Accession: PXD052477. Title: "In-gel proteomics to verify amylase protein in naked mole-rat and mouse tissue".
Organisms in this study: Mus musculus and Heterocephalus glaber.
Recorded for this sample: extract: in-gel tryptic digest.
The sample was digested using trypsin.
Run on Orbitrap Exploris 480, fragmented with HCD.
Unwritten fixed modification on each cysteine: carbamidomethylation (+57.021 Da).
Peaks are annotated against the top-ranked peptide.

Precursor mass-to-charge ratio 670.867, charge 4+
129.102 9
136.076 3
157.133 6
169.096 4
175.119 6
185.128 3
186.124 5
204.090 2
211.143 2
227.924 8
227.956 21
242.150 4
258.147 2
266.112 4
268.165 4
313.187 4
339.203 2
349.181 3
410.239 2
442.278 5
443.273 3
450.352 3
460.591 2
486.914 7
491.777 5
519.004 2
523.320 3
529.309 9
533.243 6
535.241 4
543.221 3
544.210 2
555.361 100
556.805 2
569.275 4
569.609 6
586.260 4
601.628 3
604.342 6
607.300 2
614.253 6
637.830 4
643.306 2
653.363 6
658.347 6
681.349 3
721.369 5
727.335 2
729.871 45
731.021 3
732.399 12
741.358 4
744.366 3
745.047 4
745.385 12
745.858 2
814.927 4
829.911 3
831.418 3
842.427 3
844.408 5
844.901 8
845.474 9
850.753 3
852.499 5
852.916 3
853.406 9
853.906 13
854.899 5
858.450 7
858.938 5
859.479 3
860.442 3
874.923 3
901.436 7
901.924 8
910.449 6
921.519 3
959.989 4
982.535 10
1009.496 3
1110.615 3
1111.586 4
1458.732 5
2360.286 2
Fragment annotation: y1 175.119, y3 349.181, y6 604.342, y7 732.399, y8 845.474, y9 982.535, y9²⁺ 491.777, y10 1111.586, y11²⁺ 637.830, y12²⁺ 681.349, y13 1458.732, y13²⁺ 729.871, y13³⁺ 486.914, y15²⁺ 814.927, y16²⁺ 858.450, y19³⁺ 658.347, b2 186.124, b10 852.499, y5-H2O²⁺ 258.147, y13-NH3²⁺ 721.369, b2-NH3 169.096, int(AVA) 242.150, int(PAV) 268.165, int(IQA) 313.187, int(PAVA) 339.203, int(PAVAA) 410.239, int(PAVAAL) 523.320, imm(Y) 136.076
Assignment: GKPAVAALGSLSGLPSYEHIQAALSSR
How sure: confident
Monoisotopic mass: 2679.4344 Da
Bond coverage: 15 of 26
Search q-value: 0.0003
Precursor neutral mass: 2679.439 Da
Stretches of unproven order: G1-K2, P3-L8, G9-S10, G13-L14, A22-L24